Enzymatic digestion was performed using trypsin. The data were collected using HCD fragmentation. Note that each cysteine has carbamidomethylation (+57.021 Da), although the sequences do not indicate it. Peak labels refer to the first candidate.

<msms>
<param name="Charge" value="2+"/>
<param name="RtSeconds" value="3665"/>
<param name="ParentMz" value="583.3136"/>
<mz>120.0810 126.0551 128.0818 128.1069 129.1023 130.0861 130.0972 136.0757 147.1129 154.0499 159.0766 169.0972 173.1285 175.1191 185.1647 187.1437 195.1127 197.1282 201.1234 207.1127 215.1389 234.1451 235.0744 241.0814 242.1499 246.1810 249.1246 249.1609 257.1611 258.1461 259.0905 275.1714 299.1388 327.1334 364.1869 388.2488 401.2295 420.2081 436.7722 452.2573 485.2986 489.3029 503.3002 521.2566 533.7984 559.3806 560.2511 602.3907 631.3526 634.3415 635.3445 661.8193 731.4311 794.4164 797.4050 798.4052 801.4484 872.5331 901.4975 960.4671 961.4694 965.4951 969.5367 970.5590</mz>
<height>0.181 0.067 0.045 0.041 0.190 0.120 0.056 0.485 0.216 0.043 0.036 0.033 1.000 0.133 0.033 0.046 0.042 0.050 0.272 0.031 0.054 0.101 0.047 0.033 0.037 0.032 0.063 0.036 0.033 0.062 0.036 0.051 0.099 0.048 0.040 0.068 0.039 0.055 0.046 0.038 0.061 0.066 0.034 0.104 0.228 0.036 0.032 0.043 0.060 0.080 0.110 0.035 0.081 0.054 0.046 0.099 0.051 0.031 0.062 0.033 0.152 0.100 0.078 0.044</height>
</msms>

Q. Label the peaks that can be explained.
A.
y1-H2O: 129.1023
y1-NH3: 130.0861
y1: 147.1129
a2: 173.1285
b2: 201.1234
y2-H2O: 257.1611
y2-NH3: 258.1461
y2: 275.1714
y4: 489.3029
y5: 602.3907
y6: 731.4311
y8-CH4SO: 901.4975
y8: 965.4951

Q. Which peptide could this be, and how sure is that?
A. SLSM(ox)ELTIQK
ID confidence: very high